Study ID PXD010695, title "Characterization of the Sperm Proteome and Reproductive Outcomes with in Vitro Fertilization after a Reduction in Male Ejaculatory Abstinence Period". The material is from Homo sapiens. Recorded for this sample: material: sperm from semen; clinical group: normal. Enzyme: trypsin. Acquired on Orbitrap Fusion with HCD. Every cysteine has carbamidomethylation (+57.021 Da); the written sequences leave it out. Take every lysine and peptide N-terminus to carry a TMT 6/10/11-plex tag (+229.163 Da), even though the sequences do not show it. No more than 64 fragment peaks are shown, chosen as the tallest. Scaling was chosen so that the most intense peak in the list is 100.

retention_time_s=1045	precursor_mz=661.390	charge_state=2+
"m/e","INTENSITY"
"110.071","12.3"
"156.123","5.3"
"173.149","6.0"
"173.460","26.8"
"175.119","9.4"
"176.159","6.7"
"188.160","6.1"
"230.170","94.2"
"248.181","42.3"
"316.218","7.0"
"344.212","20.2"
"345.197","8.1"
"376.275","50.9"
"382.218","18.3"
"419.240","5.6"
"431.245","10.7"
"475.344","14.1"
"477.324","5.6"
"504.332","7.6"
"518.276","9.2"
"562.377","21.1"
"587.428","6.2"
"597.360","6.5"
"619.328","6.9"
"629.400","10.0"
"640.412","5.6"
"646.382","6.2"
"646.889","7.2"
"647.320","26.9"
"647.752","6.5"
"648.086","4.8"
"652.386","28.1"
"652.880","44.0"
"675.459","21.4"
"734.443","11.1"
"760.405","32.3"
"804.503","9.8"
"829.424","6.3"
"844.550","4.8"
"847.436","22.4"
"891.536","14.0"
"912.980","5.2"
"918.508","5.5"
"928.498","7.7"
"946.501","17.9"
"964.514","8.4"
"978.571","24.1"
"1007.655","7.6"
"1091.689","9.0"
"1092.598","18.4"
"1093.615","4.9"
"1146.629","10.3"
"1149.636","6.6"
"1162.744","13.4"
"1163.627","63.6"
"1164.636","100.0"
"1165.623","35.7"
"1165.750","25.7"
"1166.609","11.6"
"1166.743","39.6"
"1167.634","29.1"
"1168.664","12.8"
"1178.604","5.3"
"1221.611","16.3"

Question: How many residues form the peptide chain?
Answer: 8 residues.

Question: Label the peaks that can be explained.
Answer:
  230.170 cleaved tag
  376.275 y1
  652.880 parent-NH3 2+
  760.405 b5
  652.386 parent-H2O 2+
  647.320 b4
  978.571 y7
  847.436 b6
  675.459 y4
  562.377 y3
  344.212 b1
  946.501 b7
  475.344 y2
  891.536 y6
  431.245 b2
  804.503 y5
  518.276 b3
  928.498 b7-H2O
  316.218 a1
  619.328 a4
  829.424 b6-H2O
  918.508 a7

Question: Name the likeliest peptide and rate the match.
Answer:
- NSSELSVK, almost certain

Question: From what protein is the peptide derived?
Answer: Epidermal growth factor receptor kinase substrate 8-like protein 1 (EPS8L1, Q8TE68), residues 493 to 500.

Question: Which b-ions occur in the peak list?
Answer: b1, b2, b3, b4, b5, b6 and b7.

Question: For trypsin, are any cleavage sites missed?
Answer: Zero.

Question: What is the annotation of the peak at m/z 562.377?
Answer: m/z 562.377 is assigned as y3, that is, the last 3 residues (SVK), charge 1+.